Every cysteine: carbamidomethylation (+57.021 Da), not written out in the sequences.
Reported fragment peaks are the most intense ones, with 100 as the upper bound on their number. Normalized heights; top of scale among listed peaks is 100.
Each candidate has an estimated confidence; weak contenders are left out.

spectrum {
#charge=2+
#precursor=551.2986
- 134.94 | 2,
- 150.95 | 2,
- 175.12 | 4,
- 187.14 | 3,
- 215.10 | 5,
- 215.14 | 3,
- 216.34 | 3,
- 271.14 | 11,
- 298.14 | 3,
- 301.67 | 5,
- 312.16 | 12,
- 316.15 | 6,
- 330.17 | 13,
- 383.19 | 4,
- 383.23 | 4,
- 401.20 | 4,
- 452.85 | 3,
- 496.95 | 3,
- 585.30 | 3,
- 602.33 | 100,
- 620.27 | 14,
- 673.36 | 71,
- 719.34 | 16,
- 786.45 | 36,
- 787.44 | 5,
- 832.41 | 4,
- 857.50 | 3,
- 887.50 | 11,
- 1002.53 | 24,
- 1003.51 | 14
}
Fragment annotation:
602.33 → y6+
673.36 → y7+
786.45 → y8+
1002.53 → y10+
330.17 → internal-N[Deamidated]TI
312.16 → internal-N[Deamidated]TI-H2O
887.50 → y9+
316.15 → b3+
215.10 → b2+
301.67 → y6++
175.12 → y1+
187.14 → internal-TI-CO
298.14 → b3-H2O+
215.14 → internal-TI
585.30 → y6-NH3+
First choice: VN[Deamidated]TIAPTAASR
Probability: 99%
Elemental formula: C46H80N14O17
Intensity explained: 77%
Bond coverage: 6 of 10
Taxon: Trichoplusia ni
Observed mass: 1100.583 Da

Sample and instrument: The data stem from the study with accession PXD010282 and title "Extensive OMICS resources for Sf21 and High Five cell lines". The study covers Spodoptera frugiperda and Trichoplusia ni. Experimental condition: strain: High Five; material: cells; extract: tryptic peptides, high pH reversed-phase prefractionated; method: MaxQuant Andromeda peak list, HCD FTMS. Proteolysis: trypsin. Fragment m/z values are singly charged equivalents where a charge could be assigned, and as recorded otherwise.